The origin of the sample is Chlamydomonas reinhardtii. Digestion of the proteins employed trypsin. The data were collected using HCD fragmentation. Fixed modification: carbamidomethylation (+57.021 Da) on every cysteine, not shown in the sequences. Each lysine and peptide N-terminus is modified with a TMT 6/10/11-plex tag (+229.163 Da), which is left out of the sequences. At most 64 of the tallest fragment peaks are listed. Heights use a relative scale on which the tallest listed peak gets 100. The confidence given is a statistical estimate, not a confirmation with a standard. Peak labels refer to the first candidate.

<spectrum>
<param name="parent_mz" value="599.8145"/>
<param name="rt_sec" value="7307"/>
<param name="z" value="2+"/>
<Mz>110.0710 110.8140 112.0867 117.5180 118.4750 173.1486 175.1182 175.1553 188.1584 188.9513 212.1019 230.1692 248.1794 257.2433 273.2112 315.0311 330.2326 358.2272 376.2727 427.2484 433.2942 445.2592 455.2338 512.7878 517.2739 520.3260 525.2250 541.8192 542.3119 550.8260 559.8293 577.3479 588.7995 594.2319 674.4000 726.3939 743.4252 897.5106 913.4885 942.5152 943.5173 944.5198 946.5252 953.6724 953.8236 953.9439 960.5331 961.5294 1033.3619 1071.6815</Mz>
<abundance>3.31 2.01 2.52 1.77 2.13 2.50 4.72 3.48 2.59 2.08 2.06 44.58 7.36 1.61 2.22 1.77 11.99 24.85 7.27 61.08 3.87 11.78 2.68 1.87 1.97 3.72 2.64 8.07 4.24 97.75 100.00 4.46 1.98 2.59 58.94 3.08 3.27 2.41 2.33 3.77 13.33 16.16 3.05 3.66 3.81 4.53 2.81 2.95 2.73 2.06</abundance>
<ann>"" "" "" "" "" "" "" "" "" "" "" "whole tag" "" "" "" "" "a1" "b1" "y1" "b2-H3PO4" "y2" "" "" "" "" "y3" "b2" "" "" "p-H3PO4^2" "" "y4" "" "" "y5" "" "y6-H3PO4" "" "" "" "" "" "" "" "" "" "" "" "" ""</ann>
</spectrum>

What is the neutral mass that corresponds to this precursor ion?
First m/z − 1.00728, then × 2: 1197.614 Da.

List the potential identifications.
QS[Phospho]PGSGK
Confidence in the match: secure

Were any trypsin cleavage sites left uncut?
None were missed.

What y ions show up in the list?
y1, y2, y3, y4 and y5.

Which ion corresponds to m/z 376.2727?
m/z 376.2727, ion y1, the last residue (K), charge 1+.